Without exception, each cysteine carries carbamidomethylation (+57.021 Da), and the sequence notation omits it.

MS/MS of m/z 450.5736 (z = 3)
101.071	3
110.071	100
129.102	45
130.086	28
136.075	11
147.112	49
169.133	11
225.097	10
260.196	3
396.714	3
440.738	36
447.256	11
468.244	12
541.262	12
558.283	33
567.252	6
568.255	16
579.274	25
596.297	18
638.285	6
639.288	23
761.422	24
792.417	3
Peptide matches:
1. KSVDQPVQTGYK - highly likely, 90%
Molecular formula: C59H96N16O20
Precursor mass error: +0.2 ppm
Bonds covered: 4 of 11
Neutral mass: 1348.699 Da
Stretches of unproven order: K1-Q5, P6-V7, T9-Y11
Fragment ions: immonium Q = 101.071, y1-H2O = 129.102, y1-NH3 = 130.086, immonium Y = 136.075, y1 = 147.112, y7²⁺ = 396.714, y4 = 468.244, b5-NH3 = 541.262, b5 = 558.283, y5-NH3 = 579.274, y5 = 596.297, y7 = 792.417

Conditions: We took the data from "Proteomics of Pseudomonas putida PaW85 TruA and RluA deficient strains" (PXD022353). The analysed material came from Pseudomonas putida KT2440. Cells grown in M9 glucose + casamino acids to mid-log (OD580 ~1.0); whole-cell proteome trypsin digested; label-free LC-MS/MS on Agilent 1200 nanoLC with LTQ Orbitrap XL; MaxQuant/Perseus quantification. The sample: strain: PaW85 (KT2440 isogenic); material: whole cells; genotype: wild type; medium: M9 glucose + casamino acids; time: mid-log phase. The protease here was trypsin. The peptides were measured on LTQ Orbitrap XL.